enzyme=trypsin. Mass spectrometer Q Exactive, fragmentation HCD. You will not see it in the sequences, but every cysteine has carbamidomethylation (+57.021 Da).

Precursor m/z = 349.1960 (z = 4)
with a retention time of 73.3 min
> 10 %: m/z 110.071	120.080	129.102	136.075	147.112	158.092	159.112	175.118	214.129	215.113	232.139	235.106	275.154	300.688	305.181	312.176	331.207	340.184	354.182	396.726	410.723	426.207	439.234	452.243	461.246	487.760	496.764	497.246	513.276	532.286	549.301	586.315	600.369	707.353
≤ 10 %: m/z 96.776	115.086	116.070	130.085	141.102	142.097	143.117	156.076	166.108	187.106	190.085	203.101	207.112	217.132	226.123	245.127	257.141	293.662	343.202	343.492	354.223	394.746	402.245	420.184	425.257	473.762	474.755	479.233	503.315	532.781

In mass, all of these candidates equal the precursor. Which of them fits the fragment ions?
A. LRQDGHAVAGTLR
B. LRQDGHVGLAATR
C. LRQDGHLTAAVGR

C (LRQDGHLTAAVGR). Matched b and y ions: 7 for A, 5 for B and 13 for C.

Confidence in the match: near certain
Peak annotations: 175.12 -> y1 +R, 232.14 -> y2 +G, 331.21 -> y3 +V, 166.11 -> y3(2+), 402.25 -> y4 +A, 513.28 -> b4, 257.14 -> b4(2+), 707.35 -> b6 +GH, 354.18 -> b6(2+), 410.72 -> b7(2+) +L, 461.25 -> b8(2+) +T, 496.76 -> b9(2+) +A, 532.29 -> b10(2+) +A, 158.09 -> y1-NH3, 214.13 -> y2-H2O, 215.11 -> y2-NH3, 452.24 -> b8-H2O(2+), 487.76 -> b9-H2O(2+), 110.07 -> imm(H)